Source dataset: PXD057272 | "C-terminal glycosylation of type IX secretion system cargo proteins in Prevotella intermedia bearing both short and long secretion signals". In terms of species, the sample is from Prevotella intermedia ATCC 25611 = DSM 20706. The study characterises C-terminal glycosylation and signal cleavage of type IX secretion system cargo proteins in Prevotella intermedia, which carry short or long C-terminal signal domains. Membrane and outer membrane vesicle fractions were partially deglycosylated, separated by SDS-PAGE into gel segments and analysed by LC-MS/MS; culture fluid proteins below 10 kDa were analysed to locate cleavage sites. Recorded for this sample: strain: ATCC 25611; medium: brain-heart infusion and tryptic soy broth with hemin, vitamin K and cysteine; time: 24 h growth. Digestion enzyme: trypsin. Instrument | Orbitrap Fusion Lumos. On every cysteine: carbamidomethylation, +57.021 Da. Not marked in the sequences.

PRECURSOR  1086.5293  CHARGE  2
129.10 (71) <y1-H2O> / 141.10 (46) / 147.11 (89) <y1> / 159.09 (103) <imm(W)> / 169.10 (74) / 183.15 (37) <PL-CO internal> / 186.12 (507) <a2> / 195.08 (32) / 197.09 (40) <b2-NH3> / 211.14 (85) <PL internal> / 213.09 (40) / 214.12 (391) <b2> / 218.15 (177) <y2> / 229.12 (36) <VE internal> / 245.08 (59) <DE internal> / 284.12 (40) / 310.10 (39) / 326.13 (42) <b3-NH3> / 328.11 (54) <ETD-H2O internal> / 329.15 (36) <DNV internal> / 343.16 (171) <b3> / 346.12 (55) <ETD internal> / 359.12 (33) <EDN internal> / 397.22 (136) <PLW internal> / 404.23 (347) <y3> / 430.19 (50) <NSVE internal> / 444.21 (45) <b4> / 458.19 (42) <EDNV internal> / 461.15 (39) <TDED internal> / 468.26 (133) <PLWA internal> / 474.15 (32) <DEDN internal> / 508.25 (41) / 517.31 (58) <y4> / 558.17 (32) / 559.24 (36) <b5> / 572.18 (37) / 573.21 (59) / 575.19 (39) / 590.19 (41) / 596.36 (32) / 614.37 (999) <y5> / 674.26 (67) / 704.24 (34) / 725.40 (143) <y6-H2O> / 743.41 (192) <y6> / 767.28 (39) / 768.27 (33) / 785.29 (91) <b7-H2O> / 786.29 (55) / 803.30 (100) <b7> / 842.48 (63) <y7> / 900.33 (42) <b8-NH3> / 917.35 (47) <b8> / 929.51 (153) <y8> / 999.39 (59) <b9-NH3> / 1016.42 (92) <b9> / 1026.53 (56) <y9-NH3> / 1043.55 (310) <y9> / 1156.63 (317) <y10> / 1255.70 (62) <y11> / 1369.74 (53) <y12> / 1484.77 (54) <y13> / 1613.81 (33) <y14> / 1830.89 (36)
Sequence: NVETDEDNVINSVEPLWAK
Confidence: high, 99%
Formula: C94H146N24O35
Theoretical neutral mass: 2171.0382 Da
Precursor error: +2.7 ppm
Share of listed intensity explained: 88%
Bonds covered: 17 of 18
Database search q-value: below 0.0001
Measured neutral mass: 2171.044 Da